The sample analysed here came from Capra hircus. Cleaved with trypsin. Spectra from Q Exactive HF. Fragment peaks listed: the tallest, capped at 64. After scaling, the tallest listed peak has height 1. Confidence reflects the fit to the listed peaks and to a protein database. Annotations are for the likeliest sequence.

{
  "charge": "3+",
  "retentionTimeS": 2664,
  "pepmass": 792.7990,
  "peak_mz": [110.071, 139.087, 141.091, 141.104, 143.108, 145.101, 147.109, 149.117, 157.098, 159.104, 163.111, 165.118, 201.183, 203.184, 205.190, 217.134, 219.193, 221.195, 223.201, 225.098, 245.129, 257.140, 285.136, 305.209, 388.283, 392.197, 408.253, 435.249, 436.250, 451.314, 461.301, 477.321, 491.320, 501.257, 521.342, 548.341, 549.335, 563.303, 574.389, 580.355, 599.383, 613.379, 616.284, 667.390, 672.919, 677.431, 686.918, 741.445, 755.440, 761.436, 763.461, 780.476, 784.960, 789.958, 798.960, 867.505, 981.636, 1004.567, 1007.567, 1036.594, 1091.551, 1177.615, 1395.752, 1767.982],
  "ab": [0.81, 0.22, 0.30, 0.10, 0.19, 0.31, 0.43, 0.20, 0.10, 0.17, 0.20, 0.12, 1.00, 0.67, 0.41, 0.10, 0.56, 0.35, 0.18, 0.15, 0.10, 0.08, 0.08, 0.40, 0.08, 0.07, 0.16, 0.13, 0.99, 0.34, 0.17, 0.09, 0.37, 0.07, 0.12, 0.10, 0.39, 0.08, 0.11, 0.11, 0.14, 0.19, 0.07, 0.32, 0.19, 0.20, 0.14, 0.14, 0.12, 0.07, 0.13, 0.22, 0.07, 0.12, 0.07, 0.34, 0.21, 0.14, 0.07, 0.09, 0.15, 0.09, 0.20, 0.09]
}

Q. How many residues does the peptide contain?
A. 12 residues long.

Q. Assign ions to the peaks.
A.
* 451.31 = y1
* 580.36 = y2
* 667.39 = y3
* 780.48 = y4
* 867.51 = y5
* 1004.57 = y6
* 1395.75 = y9
* 436.25 = b1
* 549.34 = b2
* 981.64 = b3
* 491.32 = b3^2
* 613.38 = b5^2
* 686.92 = b6^2
* 755.44 = b7^2
* 798.96 = b8^2
* 763.46 = y4-NH3
* 789.96 = b8-H2O^2
* 408.25 = a1
* 521.34 = a2
* 392.20 = internal PFF
* 616.28 = internal PFFHS
* 110.07 = imm H
* 305.21 = tag ion

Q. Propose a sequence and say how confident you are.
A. [iTRAQ8plex]-MIK[iTRAQ8plex]PFFHSLSEK[iTRAQ8plex]
Match probability: 99%

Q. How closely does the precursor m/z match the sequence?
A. Theoretical m/z 792.8007; mass error -2.2 ppm.

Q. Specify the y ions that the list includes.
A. y1, y2, y3, y4, y5, y6 and y9.

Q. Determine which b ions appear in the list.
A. b1, b2, b3, b5, b6, b7 and b8.

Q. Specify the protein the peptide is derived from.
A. Thioredoxin (TXN, A0A452EGP3), residues 37 to 48; number of other genes with the same peptide: 1.